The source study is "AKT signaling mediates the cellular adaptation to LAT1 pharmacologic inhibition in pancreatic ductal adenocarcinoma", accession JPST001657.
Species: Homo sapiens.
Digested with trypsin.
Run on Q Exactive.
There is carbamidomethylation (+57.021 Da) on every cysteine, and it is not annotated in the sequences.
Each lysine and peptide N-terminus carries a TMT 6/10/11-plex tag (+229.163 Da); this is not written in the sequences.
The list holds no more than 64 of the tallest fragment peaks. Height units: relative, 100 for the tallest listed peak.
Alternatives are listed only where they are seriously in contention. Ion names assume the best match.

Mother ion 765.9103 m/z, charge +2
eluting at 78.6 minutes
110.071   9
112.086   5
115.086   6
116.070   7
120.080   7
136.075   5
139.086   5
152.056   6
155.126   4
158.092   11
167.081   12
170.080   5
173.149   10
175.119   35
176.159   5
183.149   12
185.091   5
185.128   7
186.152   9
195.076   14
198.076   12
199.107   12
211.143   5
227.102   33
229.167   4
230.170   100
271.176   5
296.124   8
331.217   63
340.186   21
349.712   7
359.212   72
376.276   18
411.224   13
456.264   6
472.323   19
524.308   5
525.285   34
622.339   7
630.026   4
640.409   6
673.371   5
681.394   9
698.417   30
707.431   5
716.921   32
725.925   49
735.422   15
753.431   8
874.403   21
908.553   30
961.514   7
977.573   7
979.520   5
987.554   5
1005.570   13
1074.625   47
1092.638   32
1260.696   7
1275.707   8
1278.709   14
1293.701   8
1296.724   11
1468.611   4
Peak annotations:
y1 +R 175.119
y4 +LAL 472.323
y6 +PE 698.417
y6^2 349.712
y8 +PL 908.553
b1 +E 359.212
b2 +P 456.264
y1-NH3 158.092
y2-NH3 271.176
y6-NH3 681.394
y9-H3PO4 977.573
y10-H3PO4 1074.625
b3-H3PO4 525.285
b4-H3PO4 622.339
b5-H3PO4 735.422
b7-H3PO4 961.514
a1 331.217
precursor-H3PO4^2 716.921
internal PL-CO 183.149
internal LA 185.128
internal PE-CO 199.107
internal PL 211.143
internal PE 227.102
internal LPE 340.186
internal PELA 411.224
internal PELAL 524.308
immonium R-NH3 112.086
intact tag 230.170
Proposed sequence: EPS(+79.97)PLPELALR (secure, 99%)
Modifications: phosphorylation on S3 | Monoisotopic mass: 1529.8058 Da | Cleavages seen: 6 of 10 | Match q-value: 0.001 | From protein: T-box transcription factor TBX2 (TBX2, Q13207) | Protein's organism: Homo sapiens